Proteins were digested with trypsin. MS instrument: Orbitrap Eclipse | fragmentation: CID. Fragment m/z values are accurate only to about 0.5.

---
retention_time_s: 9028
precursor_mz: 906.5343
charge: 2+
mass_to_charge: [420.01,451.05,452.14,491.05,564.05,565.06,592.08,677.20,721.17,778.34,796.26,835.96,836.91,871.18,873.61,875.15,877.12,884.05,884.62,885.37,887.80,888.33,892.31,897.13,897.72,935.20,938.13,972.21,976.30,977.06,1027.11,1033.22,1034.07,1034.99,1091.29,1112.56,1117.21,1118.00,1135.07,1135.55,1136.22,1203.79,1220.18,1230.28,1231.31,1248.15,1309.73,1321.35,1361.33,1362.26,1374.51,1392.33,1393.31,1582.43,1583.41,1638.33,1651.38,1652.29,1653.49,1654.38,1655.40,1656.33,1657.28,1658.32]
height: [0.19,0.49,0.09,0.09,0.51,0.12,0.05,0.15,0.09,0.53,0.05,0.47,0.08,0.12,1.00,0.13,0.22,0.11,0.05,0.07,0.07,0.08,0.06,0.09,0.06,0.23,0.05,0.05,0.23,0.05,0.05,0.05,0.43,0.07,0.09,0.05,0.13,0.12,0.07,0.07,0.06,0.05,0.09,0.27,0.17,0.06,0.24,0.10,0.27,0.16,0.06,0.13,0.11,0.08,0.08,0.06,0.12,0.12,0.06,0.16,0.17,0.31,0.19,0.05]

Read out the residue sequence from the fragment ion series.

The precursor at m/z 906.5343 with charge 2+ has a neutral mass of 1811.054 Da.

y ions: C-terminus first, starting mass water plus a proton (19.018):
y1 451.05: +432.03 = K(+304.21)
y3 677.20: +226.15 = tentatively E + P, or L/I + L/I, order unknown
y4 778.34: +101.14 = T
y5 877.12: +98.78 = V
y6 976.30: +99.18 = V
y7 1091.29: +114.99 = D
y9 1321.35: +230.06 = tentatively D + D, or E + T, or M + V, order unknown
y10 1392.33: +70.98 = A
MH+ exceeds the last y ion by 419.73, corresponding to D with the terminal +304.21

Here is the b series, read from the N-terminus and starting from a proton (1.007):
b1 420.01: +419.00 = D with the terminal +304.21
b2 491.05: +71.04 = A
b3 592.08: +101.03 = T
b4 721.17: +129.09 = E
b5 835.96: +114.79 = D
b6 935.20: +99.24 = V
b7 1034.07: +98.87 = V
b(n) 1361.33: +327.26 = an open gap
Remaining mass between the last b ion and MH+ - H2O: 432.72 = K(+304.21)

Putting the steps together: [TMTpro]-DATEDVVT{226.15}K[TMTpro]. This is not a full sequence.

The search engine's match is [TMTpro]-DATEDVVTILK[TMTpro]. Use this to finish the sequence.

226.15 Da is IL, whose residues add up to 226.168.
Whole peptide: calculated 1811.054 Da, measured 1811.054.

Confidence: high, 99%
Assignments: 451.05 y1 | 677.20 y3 | 778.34 y4 | 877.12 y5 | 976.30 y6 | 1091.29 y7 | 1321.35 y9 | 1392.33 y10 | 420.01 b1 | 491.05 b2 | 592.08 b3 | 721.17 b4 | 835.96 b5 | 935.20 b6 | 1034.07 b7 | 1361.33 b10 | 1374.51 y10-H2O | 1117.21 b8-H2O | 1230.28 b9-H2O | 564.05 y2 or a3 | 897.13 p-H2O^2+ | 452.14 y1 iso1 | 836.91 b5 iso1 | 1034.99 b7 iso1 | 1231.31 b9-H2O iso1 | 1362.26 b10 iso1 | 1393.31 y10 iso1